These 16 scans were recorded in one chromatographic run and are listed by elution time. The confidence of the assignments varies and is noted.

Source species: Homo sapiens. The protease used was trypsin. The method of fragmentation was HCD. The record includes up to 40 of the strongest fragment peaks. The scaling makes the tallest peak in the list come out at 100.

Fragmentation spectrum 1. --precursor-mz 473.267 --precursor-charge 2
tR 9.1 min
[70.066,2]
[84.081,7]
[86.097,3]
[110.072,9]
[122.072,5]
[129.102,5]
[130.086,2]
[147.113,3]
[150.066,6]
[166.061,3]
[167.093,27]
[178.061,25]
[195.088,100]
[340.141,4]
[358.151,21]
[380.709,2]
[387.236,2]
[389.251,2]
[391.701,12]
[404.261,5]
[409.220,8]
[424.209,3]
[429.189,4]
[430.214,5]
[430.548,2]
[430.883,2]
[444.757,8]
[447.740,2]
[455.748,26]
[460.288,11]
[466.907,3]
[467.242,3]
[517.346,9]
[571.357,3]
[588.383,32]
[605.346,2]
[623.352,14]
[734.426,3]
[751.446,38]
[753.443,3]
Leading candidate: GHYAITRK (prob. 99%)
Fragment annotation:
[70.066,2] ?
[84.081,7] Imm-K-NH3
[86.097,3] Imm-L/I
[110.072,9] Imm-H
[122.072,5] ?
[129.102,5] y1-H2O
[130.086,2] y1-NH3
[147.113,3] y1
[150.066,6] ?
[166.061,3] ?
[167.093,27] a2
[178.061,25] ?
[195.088,100] b2
[340.141,4] b3-H2O
[358.151,21] b3
[380.709,2] ?
[387.236,2] y3-NH3
[389.251,2] ?
[391.701,12] b7-NH3++
[404.261,5] y3
[409.220,8] ?
[424.209,3] ?
[429.189,4] b4
[430.214,5] ?
[430.548,2] ?
[430.883,2] ?
[444.757,8] y7++
[447.740,2] ?
[455.748,26] ?
[460.288,11] ?
[466.907,3] ?
[467.242,3] ?
[517.346,9] y4
[571.357,3] y5-NH3
[588.383,32] y5
[605.346,2] ?
[623.352,14] ?
[734.426,3] y6-NH3
[751.446,38] y6
[753.443,3] ?

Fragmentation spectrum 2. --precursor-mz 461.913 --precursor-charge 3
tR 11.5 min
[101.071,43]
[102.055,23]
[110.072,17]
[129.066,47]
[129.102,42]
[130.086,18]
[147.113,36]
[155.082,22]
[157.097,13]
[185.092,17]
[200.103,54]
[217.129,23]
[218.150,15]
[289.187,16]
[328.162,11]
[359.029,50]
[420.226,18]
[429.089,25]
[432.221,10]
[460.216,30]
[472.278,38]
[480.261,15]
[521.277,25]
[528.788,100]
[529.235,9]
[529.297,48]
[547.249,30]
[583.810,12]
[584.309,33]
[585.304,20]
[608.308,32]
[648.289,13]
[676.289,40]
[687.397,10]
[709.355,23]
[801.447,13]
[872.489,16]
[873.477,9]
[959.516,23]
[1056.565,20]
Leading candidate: AGAQPSANSKPVEK (prob. 99%)
Fragment annotation:
[101.071,43] a2
[102.055,23] Imm-E
[110.072,17] ?
[129.066,47] b2
[129.102,42] y1-H2O
[130.086,18] y1-NH3
[147.113,36] y1
[155.082,22] ?
[157.097,13] internal PS-CO
[185.092,17] internal PS
[200.103,54] b3
[217.129,23] ?
[218.150,15] ?
[289.187,16] ?
[328.162,11] b4
[359.029,50] ?
[420.226,18] ?
[429.089,25] ?
[432.221,10] ?
[460.216,30] ?
[472.278,38] y4
[480.261,15] y9++
[521.277,25] ?
[528.788,100] y10++
[529.235,9] ?
[529.297,48] ?
[547.249,30] ?
[583.810,12] y11-H2O++
[584.309,33] y11-NH3++
[585.304,20] ?
[608.308,32] ?
[648.289,13] ?
[676.289,40] ?
[687.397,10] y6
[709.355,23] ?
[801.447,13] y7
[872.489,16] y8
[873.477,9] ?
[959.516,23] y9
[1056.565,20] y10

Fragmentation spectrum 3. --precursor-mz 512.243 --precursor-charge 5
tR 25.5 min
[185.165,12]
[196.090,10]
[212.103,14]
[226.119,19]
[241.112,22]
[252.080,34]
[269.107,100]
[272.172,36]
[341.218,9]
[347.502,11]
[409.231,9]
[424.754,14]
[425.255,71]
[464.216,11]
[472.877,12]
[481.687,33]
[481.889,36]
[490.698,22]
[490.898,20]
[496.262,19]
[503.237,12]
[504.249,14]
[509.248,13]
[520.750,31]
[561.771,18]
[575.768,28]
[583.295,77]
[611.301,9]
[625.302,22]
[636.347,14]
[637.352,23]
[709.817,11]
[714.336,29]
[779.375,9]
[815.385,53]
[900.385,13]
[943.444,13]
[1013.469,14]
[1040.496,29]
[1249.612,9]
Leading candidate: MHPNYGHGHHIHVPQTMSSHPR (prob. 90%)
Fragment annotation:
[185.165,12] ?
[196.090,10] ?
[212.103,14] internal PN
[226.119,19] internal PQ
[241.112,22] a2
[252.080,34] ?
[269.107,100] b2
[272.172,36] y2
[341.218,9] ?
[347.502,11] y9+++
[409.231,9] y3
[424.754,14] ?
[425.255,71] ?
[464.216,11] ?
[472.877,12] ?
[481.687,33] ?
[481.889,36] ?
[490.698,22] ?
[490.898,20] ?
[496.262,19] y4
[503.237,12] ?
[504.249,14] ?
[509.248,13] ?
[520.750,31] y9++
[561.771,18] y10-NH3++
[575.768,28] ?
[583.295,77] y5
[611.301,9] ?
[625.302,22] ?
[636.347,14] ?
[637.352,23] ?
[709.817,11] b12++
[714.336,29] y6
[779.375,9] ?
[815.385,53] y7
[900.385,13] ?
[943.444,13] y8
[1013.469,14] ?
[1040.496,29] y9
[1249.612,9] ?

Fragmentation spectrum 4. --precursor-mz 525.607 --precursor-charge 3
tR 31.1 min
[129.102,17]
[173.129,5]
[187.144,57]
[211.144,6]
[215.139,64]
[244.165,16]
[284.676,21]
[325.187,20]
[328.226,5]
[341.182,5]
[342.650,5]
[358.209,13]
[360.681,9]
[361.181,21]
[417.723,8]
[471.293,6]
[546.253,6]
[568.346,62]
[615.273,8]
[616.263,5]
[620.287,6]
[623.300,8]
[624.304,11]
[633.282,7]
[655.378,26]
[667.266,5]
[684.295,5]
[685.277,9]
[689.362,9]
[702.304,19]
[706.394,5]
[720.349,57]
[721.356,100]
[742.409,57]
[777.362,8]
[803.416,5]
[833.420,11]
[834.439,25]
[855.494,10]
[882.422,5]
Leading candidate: SKTDNSSLSSPLNPK (prob. 99%)
Fragment annotation:
[129.102,17] y1-H2O
[173.129,5] ?
[187.144,57] ?
[211.144,6] ?
[215.139,64] ?
[244.165,16] y2
[284.676,21] y5++
[325.187,20] internal PLN
[328.226,5] ?
[341.182,5] y3-NH3
[342.650,5] ?
[358.209,13] y3
[360.681,9] ?
[361.181,21] ?
[417.723,8] ?
[471.293,6] y4
[546.253,6] b5
[568.346,62] y5
[615.273,8] b6-H2O
[616.263,5] b6-NH3
[620.287,6] ?
[623.300,8] ?
[624.304,11] ?
[633.282,7] b6
[655.378,26] y6
[667.266,5] ?
[684.295,5] ?
[685.277,9] ?
[689.362,9] ?
[702.304,19] b7-H2O
[706.394,5] ?
[720.349,57] ?
[721.356,100] ?
[742.409,57] y7
[777.362,8] ?
[803.416,5] ?
[833.420,11] ?
[834.439,25] ?
[855.494,10] y8
[882.422,5] ?

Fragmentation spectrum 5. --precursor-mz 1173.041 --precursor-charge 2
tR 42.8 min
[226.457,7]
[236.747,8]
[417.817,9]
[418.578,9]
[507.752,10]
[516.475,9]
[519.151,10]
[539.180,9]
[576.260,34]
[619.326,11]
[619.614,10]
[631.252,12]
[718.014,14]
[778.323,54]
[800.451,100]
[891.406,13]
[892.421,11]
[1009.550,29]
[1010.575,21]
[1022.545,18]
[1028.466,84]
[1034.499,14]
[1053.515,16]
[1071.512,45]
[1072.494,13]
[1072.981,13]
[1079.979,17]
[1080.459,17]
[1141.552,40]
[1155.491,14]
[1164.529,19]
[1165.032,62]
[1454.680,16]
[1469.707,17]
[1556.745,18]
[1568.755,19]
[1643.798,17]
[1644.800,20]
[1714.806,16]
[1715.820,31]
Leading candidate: IAC[Carbamidomethyl]NGDASSSQIIHISDENEGK (prob. 90%)
Fragment annotation:
[226.457,7] ?
[236.747,8] ?
[417.817,9] ?
[418.578,9] ?
[507.752,10] ?
[516.475,9] ?
[519.151,10] ?
[539.180,9] ?
[576.260,34] y5
[619.326,11] ?
[619.614,10] ?
[631.252,12] b6
[718.014,14] ?
[778.323,54] y7
[800.451,100] ?
[891.406,13] y8
[892.421,11] ?
[1009.550,29] ?
[1010.575,21] ?
[1022.545,18] ?
[1028.466,84] y9
[1034.499,14] ?
[1053.515,16] ?
[1071.512,45] ?
[1072.494,13] ?
[1072.981,13] ?
[1079.979,17] ?
[1080.459,17] ?
[1141.552,40] y10
[1155.491,14] ?
[1164.529,19] parent-NH3++
[1165.032,62] ?
[1454.680,16] b14
[1469.707,17] y13
[1556.745,18] y14
[1568.755,19] ?
[1643.798,17] y15
[1644.800,20] y15 M+1
[1714.806,16] y16
[1715.820,31] y16 M+1

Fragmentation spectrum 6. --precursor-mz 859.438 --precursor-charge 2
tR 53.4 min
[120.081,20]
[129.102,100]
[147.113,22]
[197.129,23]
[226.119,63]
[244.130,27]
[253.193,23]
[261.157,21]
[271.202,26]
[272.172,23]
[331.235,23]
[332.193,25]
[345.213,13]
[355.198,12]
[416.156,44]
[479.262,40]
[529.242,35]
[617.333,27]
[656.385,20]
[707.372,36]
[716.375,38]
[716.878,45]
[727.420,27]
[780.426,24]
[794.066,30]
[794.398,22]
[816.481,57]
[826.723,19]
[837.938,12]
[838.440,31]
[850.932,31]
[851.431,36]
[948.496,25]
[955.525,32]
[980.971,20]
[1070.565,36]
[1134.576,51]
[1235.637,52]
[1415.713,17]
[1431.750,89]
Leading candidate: [Carbamyl]-DKPVTGEQIEVFANK (prob. 90%)
Fragment annotation:
[120.081,20] Imm-F
[129.102,100] y1-H2O
[147.113,22] y1
[197.129,23] ?
[226.119,63] ?
[244.130,27] y2-NH3
[253.193,23] ?
[261.157,21] y2
[271.202,26] ?
[272.172,23] ?
[331.235,23] ?
[332.193,25] y3
[345.213,13] ?
[355.198,12] internal PVTG
[416.156,44] ?
[479.262,40] y4
[529.242,35] ?
[617.333,27] ?
[656.385,20] ?
[707.372,36] y6
[716.375,38] y13++
[716.878,45] y13++ M+1
[727.420,27] ?
[780.426,24] y14++
[794.066,30] ?
[794.398,22] ?
[816.481,57] ?
[826.723,19] ?
[837.938,12] ?
[838.440,31] ?
[850.932,31] parent-NH3++
[851.431,36] parent-NH3++ M+1
[948.496,25] ?
[955.525,32] ?
[980.971,20] ?
[1070.565,36] ?
[1134.576,51] y10
[1235.637,52] y11
[1415.713,17] ?
[1431.750,89] y13

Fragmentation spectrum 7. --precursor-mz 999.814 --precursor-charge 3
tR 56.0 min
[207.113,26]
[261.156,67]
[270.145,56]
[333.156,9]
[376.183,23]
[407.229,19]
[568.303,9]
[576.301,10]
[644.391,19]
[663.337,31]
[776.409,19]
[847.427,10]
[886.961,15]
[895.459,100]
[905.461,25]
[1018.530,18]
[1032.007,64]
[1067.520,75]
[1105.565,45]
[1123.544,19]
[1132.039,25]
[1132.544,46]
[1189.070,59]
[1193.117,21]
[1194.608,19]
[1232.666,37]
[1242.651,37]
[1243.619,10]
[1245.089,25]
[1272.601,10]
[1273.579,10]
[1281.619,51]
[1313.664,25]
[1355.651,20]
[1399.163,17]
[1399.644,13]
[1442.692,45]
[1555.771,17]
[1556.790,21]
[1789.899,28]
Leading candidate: ISSFGQNEAGSEPHIEAHSLELSSLDNK with an M+1 precursor (prob. 90%)
Fragment annotation:
[207.113,26] ?
[261.156,67] y2
[270.145,56] b3-H2O
[333.156,9] internal FGQ
[376.183,23] y3
[407.229,19] ?
[568.303,9] ?
[576.301,10] y5
[644.391,19] ?
[663.337,31] y6
[776.409,19] y7
[847.427,10] ?
[886.961,15] y16-NH3++
[895.459,100] y16++
[905.461,25] y8
[1018.530,18] y9
[1032.007,64] y19++
[1067.520,75] y20++
[1105.565,45] y10
[1123.544,19] y21-NH3++
[1132.039,25] y21++
[1132.544,46] y21++ M+1
[1189.070,59] y22++
[1193.117,21] ?
[1194.608,19] ?
[1232.666,37] ?
[1242.651,37] y11
[1243.619,10] ?
[1245.089,25] ?
[1272.601,10] y24-H2O++
[1273.579,10] ?
[1281.619,51] y24++
[1313.664,25] y12
[1355.651,20] ?
[1399.163,17] ?
[1399.644,13] ?
[1442.692,45] y13
[1555.771,17] y14
[1556.790,21] ?
[1789.899,28] y16

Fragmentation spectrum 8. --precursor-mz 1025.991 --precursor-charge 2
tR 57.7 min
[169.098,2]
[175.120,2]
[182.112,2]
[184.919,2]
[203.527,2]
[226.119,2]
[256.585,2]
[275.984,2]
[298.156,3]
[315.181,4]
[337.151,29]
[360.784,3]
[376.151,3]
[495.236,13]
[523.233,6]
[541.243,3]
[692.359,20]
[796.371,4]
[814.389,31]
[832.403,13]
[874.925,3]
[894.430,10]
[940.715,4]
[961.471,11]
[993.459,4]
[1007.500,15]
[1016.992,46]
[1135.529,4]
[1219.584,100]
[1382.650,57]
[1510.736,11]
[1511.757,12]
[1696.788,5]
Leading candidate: EPQWKYPDISDSISTER (prob. 99%)
Fragment annotation:
[169.098,2] ?
[175.120,2] y1
[182.112,2] ?
[184.919,2] ?
[203.527,2] ?
[226.119,2] internal PQ
[256.585,2] ?
[275.984,2] ?
[298.156,3] ?
[315.181,4] internal WK
[337.151,29] b3-H2O
[360.784,3] ?
[376.151,3] internal YPD
[495.236,13] ?
[523.233,6] b4-H2O
[541.243,3] b4
[692.359,20] y6
[796.371,4] ?
[814.389,31] b6-H2O
[832.403,13] b6
[874.925,3] ?
[894.430,10] y8
[940.715,4] ?
[961.471,11] y16++
[993.459,4] ?
[1007.500,15] y9
[1016.992,46] parent-H2O++
[1135.529,4] ?
[1219.584,100] y11
[1382.650,57] y12
[1510.736,11] y13
[1511.757,12] ?
[1696.788,5] ?

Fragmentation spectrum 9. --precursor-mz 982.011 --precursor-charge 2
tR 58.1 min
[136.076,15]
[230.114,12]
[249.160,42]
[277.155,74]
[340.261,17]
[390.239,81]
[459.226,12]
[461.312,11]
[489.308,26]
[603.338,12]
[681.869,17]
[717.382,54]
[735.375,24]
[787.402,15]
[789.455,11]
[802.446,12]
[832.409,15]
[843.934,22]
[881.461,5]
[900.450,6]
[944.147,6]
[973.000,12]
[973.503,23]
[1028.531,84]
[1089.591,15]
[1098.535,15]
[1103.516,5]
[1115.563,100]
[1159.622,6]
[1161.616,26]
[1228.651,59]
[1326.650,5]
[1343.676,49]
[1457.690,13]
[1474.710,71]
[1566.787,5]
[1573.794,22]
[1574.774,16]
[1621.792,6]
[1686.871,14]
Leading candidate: YILVMDISPVDNHRYK (prob. 99%)
Fragment annotation:
[136.076,15] Imm-Y
[230.114,12] ?
[249.160,42] a2
[277.155,74] b2
[340.261,17] ?
[390.239,81] b3
[459.226,12] internal LVMD
[461.312,11] a4
[489.308,26] b4
[603.338,12] y4
[681.869,17] ?
[717.382,54] y5
[735.375,24] b6
[787.402,15] y13++
[789.455,11] ?
[802.446,12] ?
[832.409,15] y6
[843.934,22] y14++
[881.461,5] ?
[900.450,6] b15-NH3++
[944.147,6] ?
[973.000,12] parent-H2O++
[973.503,23] parent-NH3++
[1028.531,84] y8
[1089.591,15] ?
[1098.535,15] y9-NH3
[1103.516,5] ?
[1115.563,100] y9
[1159.622,6] ?
[1161.616,26] ?
[1228.651,59] y10
[1326.650,5] y11-NH3
[1343.676,49] y11
[1457.690,13] y12-NH3
[1474.710,71] y12
[1566.787,5] ?
[1573.794,22] y13
[1574.774,16] ?
[1621.792,6] ?
[1686.871,14] y14

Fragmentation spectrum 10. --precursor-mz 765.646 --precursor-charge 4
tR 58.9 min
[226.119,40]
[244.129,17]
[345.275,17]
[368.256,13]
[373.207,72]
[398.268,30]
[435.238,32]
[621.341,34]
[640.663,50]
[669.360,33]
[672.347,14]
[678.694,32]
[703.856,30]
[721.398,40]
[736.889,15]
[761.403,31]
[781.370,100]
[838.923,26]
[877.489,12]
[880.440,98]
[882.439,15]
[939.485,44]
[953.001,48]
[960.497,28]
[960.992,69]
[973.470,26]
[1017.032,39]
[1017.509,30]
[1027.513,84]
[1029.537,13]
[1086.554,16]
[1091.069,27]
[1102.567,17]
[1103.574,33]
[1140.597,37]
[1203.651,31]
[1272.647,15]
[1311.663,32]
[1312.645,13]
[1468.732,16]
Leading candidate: DKTDLSEHRFLLHGVGNIFVC[Carbamidomethyl]SVC[Carbamidomethyl]KK (prob. 90%)
Fragment annotation:
[226.119,40] b2-H2O
[244.129,17] b2
[345.275,17] ?
[368.256,13] ?
[373.207,72] ?
[398.268,30] ?
[435.238,32] y3
[621.341,34] y5
[640.663,50] b17+++
[669.360,33] ?
[672.347,14] ?
[678.694,32] ?
[703.856,30] ?
[721.398,40] ?
[736.889,15] y25++++
[761.403,31] ?
[781.370,100] y6
[838.923,26] ?
[877.489,12] ?
[880.440,98] y7
[882.439,15] ?
[939.485,44] y24+++
[953.001,48] ?
[960.497,28] b17++
[960.992,69] ?
[973.470,26] ?
[1017.032,39] b18++
[1017.509,30] ?
[1027.513,84] y8
[1029.537,13] ?
[1086.554,16] ?
[1091.069,27] ?
[1102.567,17] ?
[1103.574,33] ?
[1140.597,37] y9
[1203.651,31] ?
[1272.647,15] ?
[1311.663,32] y11
[1312.645,13] ?
[1468.732,16] ?

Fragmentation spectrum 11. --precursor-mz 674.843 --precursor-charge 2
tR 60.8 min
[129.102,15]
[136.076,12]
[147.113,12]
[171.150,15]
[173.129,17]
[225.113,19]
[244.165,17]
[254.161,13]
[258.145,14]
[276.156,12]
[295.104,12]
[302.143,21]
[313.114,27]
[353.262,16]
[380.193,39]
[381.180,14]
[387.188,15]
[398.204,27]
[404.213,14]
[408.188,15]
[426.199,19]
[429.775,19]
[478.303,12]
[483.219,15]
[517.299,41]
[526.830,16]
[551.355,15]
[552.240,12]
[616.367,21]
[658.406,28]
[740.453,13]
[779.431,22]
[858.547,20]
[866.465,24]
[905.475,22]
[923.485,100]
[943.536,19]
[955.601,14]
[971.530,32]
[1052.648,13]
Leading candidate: [Gln->pyro-Glu]-QNSIGSYVLQEK (prob. 99%)
Fragment annotation:
[129.102,15] y1-H2O
[136.076,12] Imm-Y
[147.113,12] y1
[171.150,15] ?
[173.129,17] ?
[225.113,19] ?
[244.165,17] ?
[254.161,13] ?
[258.145,14] y2-H2O
[276.156,12] y2
[295.104,12] b3-H2O
[302.143,21] ?
[313.114,27] b3
[353.262,16] ?
[380.193,39] ?
[381.180,14] ?
[387.188,15] y3-NH3
[398.204,27] a4
[404.213,14] y3
[408.188,15] b4-H2O
[426.199,19] b4
[429.775,19] ?
[478.303,12] ?
[483.219,15] b5
[517.299,41] y4
[526.830,16] ?
[551.355,15] ?
[552.240,12] b6-H2O
[616.367,21] y5
[658.406,28] ?
[740.453,13] ?
[779.431,22] y6
[858.547,20] ?
[866.465,24] y7
[905.475,22] y8-H2O
[923.485,100] y8
[943.536,19] ?
[955.601,14] ?
[971.530,32] ?
[1052.648,13] ?

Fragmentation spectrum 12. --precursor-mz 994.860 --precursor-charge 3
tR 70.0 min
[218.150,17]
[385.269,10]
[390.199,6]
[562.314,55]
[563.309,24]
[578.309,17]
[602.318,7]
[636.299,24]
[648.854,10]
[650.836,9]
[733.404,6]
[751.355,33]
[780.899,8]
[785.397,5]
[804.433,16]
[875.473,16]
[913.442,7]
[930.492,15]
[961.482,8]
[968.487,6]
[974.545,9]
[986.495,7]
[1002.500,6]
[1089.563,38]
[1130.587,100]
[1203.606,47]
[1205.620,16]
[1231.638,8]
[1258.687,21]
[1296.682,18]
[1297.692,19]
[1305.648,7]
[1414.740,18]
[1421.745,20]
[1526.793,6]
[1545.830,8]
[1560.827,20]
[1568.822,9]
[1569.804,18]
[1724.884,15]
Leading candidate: RSLGVGYAAVDNPIFYKPNTAMLLGDAK with an M+1 precursor (prob. 90%)
Fragment annotation:
[218.150,17] y2
[385.269,10] ?
[390.199,6] y4
[562.314,55] ?
[563.309,24] ?
[578.309,17] ?
[602.318,7] b12++
[636.299,24] ?
[648.854,10] ?
[650.836,9] b13++
[733.404,6] b7
[751.355,33] ?
[780.899,8] b15++
[785.397,5] ?
[804.433,16] b8
[875.473,16] b9
[913.442,7] ?
[930.492,15] ?
[961.482,8] ?
[968.487,6] ?
[974.545,9] b10
[986.495,7] ?
[1002.500,6] ?
[1089.563,38] b11
[1130.587,100] y11
[1203.606,47] b12
[1205.620,16] ?
[1231.638,8] b23-NH3++
[1258.687,21] y12
[1296.682,18] b24++
[1297.692,19] ?
[1305.648,7] ?
[1414.740,18] ?
[1421.745,20] y13
[1526.793,6] ?
[1545.830,8] ?
[1560.827,20] b15
[1568.822,9] y14
[1569.804,18] ?
[1724.884,15] ?

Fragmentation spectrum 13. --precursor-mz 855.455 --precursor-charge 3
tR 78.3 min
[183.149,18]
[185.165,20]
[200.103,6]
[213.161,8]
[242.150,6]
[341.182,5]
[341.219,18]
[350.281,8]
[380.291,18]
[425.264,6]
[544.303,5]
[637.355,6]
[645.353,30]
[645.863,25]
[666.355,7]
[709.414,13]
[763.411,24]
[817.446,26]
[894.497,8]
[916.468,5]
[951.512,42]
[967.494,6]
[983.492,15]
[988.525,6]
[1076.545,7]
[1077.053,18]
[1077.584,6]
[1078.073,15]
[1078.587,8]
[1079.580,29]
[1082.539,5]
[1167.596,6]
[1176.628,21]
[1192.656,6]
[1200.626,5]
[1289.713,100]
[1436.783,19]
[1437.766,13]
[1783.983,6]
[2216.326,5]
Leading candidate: VLQASVLDDWFPLQGGQGQVHLR with an M+1 precursor (prob. 90%)
Fragment annotation:
[183.149,18] ?
[185.165,20] a2
[200.103,6] internal QA
[213.161,8] b2
[242.150,6] internal LQ
[341.182,5] ?
[341.219,18] b3
[350.281,8] ?
[380.291,18] ?
[425.264,6] y3
[544.303,5] ?
[637.355,6] ?
[645.353,30] y12++
[645.863,25] ?
[666.355,7] ?
[709.414,13] y6
[763.411,24] ?
[817.446,26] ?
[894.497,8] y8
[916.468,5] ?
[951.512,42] y9
[967.494,6] ?
[983.492,15] y17++
[988.525,6] ?
[1076.545,7] y19++
[1077.053,18] y19++ M+1
[1077.584,6] ?
[1078.073,15] ?
[1078.587,8] ?
[1079.580,29] y10
[1082.539,5] ?
[1167.596,6] y21-NH3++
[1176.628,21] ?
[1192.656,6] y11
[1200.626,5] ?
[1289.713,100] y12
[1436.783,19] y13
[1437.766,13] ?
[1783.983,6] ?
[2216.326,5] ?

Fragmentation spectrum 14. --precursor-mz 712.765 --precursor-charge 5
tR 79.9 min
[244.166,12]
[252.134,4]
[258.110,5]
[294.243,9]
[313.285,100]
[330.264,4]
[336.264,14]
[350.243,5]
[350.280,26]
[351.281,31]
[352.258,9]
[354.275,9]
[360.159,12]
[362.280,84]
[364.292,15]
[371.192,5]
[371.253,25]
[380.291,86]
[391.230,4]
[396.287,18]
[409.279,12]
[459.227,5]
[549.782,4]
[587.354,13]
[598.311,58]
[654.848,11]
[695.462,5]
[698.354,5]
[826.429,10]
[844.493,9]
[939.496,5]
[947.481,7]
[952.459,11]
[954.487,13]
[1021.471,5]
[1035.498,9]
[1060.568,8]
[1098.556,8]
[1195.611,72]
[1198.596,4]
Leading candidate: VMEVTFQGEYPATLVSQGAEIIPSGTEHPVFPK with an M+1 precursor (prob. 90%)
Fragment annotation:
[244.166,12] y2
[252.134,4] ?
[258.110,5] internal GAE
[294.243,9] ?
[313.285,100] ?
[330.264,4] ?
[336.264,14] ?
[350.243,5] ?
[350.280,26] ?
[351.281,31] ?
[352.258,9] ?
[354.275,9] ?
[360.159,12] b3
[362.280,84] ?
[364.292,15] ?
[371.192,5] internal GAEI
[371.253,25] ?
[380.291,86] ?
[391.230,4] y3
[396.287,18] ?
[409.279,12] ?
[459.227,5] b4
[549.782,4] y10++
[587.354,13] y5
[598.311,58] y11++
[654.848,11] y12++
[695.462,5] ?
[698.354,5] ?
[826.429,10] ?
[844.493,9] ?
[939.496,5] ?
[947.481,7] y18++
[952.459,11] ?
[954.487,13] ?
[1021.471,5] b9
[1035.498,9] ?
[1060.568,8] ?
[1098.556,8] y10
[1195.611,72] y11
[1198.596,4] ?

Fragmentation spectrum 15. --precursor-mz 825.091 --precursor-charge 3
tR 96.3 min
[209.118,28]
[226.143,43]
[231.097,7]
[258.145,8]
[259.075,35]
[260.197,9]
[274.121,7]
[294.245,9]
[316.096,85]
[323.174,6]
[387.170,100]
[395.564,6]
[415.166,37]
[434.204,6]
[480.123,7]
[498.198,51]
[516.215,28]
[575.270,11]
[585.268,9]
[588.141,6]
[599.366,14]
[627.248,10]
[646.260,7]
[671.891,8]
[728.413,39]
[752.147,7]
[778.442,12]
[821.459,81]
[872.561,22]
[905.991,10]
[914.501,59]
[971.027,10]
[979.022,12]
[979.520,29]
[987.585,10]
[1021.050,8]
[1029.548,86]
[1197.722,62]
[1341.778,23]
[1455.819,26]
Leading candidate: QMGVTEWSVNGSPIDTLREILK (prob. 90%)
Fragment annotation:
[209.118,28] ?
[226.143,43] ?
[231.097,7] internal TE
[258.145,8] internal GVT
[259.075,35] ?
[260.197,9] y2
[274.121,7] internal WS
[294.245,9] ?
[316.096,85] ?
[323.174,6] ?
[387.170,100] ?
[395.564,6] ?
[415.166,37] ?
[434.204,6] ?
[480.123,7] ?
[498.198,51] ?
[516.215,28] ?
[575.270,11] ?
[585.268,9] ?
[588.141,6] ?
[599.366,14] y10++
[627.248,10] ?
[646.260,7] ?
[671.891,8] ?
[728.413,39] y13++
[752.147,7] ?
[778.442,12] ?
[821.459,81] y15++
[872.561,22] y7
[905.991,10] y16-NH3++
[914.501,59] y16++
[971.027,10] ?
[979.022,12] y17++
[979.520,29] y17++ M+1
[987.585,10] y8
[1021.050,8] ?
[1029.548,86] y18++
[1197.722,62] y10
[1341.778,23] y12
[1455.819,26] y13

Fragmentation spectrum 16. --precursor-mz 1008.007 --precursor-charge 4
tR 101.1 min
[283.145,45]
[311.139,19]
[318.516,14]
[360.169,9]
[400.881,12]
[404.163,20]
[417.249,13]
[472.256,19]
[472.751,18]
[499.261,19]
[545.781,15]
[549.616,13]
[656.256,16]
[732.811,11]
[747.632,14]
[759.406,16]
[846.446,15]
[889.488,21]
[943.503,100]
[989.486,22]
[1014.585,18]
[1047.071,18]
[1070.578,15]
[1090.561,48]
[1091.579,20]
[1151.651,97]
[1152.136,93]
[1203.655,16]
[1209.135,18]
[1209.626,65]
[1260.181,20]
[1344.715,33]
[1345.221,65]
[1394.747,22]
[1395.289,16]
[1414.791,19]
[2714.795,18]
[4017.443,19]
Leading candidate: FYTEDGNWDLVGN[Deamidated]NTPIFFIRDPILFPSFIHSQK (prob. 35%) / FYTEDGNWDLVGNN[Deamidated]TPIFFIRDPILFPSFIHSQK (prob. 30%) / FYTEDGNWDLVGNNTPIFFIRDPILFPSFIHSQK with an M+1 precursor (prob. 25%)
Fragment annotation, taking the likeliest candidate:
[283.145,45] a2
[311.139,19] b2
[318.516,14] ?
[360.169,9] ?
[400.881,12] ?
[404.163,20] ?
[417.249,13] ?
[472.256,19] y8++
[472.751,18] ?
[499.261,19] y4
[545.781,15] y9++
[549.616,13] ?
[656.256,16] b5
[732.811,11] ?
[747.632,14] ?
[759.406,16] y6
[846.446,15] y7
[889.488,21] ?
[943.503,100] y8
[989.486,22] ?
[1014.585,18] ?
[1047.071,18] ?
[1070.578,15] ?
[1090.561,48] y9
[1091.579,20] ?
[1151.651,97] y19++
[1152.136,93] ?
[1203.655,16] y10
[1209.135,18] ?
[1209.626,65] ?
[1260.181,20] ?
[1344.715,33] ?
[1345.221,65] y23++
[1394.747,22] y24++
[1395.289,16] ?
[1414.791,19] ?
[2714.795,18] ?
[4017.443,19] ?